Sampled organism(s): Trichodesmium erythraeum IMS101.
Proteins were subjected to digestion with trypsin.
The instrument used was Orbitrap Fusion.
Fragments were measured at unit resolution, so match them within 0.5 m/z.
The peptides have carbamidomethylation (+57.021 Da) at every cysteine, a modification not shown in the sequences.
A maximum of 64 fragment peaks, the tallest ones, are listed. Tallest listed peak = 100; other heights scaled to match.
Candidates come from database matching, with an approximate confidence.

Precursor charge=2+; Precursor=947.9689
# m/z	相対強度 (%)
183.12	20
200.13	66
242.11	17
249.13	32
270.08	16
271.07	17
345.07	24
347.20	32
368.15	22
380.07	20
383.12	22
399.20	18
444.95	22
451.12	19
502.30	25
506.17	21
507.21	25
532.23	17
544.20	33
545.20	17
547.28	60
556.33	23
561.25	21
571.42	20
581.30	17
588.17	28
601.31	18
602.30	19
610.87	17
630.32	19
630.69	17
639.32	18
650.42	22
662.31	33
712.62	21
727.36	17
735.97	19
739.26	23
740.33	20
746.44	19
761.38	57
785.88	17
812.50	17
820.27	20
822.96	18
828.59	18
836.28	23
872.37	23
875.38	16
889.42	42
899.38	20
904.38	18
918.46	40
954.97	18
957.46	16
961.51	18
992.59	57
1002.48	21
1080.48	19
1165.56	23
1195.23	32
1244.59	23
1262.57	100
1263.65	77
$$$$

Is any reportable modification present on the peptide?
No, nothing to report.

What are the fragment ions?
| m/z | ion |
|---|---|
| 183.12 | b2-NH3 |
| 200.13 | b2 |
| 271.07 | b3 |
| 368.15 | b4-NH3 |
| 547.28 | y5 |
| 662.31 | y6 |
| 761.38 | y7 |
| 872.37 | y8-NH3 |
| 875.38 | b8-H2O |
| 889.42 | y8 |
| 1002.48 | y9 |
| 1165.56 | y10 |
| 1244.59 | y11-H2O |
| 1262.57 | y11 |
| 1263.65 | y11+i |

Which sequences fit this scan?
1. AQANTFPYIQVDNNTAK: very high, 99%